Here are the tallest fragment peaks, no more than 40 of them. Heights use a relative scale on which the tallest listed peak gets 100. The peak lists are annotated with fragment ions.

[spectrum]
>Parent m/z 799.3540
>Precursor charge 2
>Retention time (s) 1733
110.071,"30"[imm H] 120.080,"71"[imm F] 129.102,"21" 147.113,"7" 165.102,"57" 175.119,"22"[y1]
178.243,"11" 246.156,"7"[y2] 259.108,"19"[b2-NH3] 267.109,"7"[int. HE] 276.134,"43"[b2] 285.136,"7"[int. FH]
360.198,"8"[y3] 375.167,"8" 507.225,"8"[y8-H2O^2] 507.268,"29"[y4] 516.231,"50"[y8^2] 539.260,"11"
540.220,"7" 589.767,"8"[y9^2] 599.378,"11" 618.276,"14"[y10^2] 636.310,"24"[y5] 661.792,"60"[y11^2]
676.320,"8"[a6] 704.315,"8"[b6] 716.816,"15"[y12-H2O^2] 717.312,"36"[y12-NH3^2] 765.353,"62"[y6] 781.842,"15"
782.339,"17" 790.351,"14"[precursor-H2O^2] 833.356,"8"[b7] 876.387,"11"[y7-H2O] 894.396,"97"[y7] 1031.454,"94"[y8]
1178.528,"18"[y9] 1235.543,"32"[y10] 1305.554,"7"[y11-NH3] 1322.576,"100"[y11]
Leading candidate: FQSGFHEEEFNAR
Reliability: high
Modifications: none
Chemical formula: C71H96N20O23
Precursor mass error: -1.4 ppm
Share of listed intensity explained: 85%
Backbone bonds with an ion: 11 of 12
Observed mass: 1596.693 Da
Residues whose order the peaks leave open: F1-Q2

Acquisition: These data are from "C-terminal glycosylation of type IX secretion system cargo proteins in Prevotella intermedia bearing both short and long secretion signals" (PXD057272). Biological source: Prevotella intermedia ATCC 25611 = DSM 20706. Conditions of this sample: strain: ATCC 25611; medium: brain-heart infusion and tryptic soy broth with hemin, vitamin K and cysteine; time: 24 h growth. Protein digestion was performed with trypsin. Spectra from Orbitrap Fusion Lumos.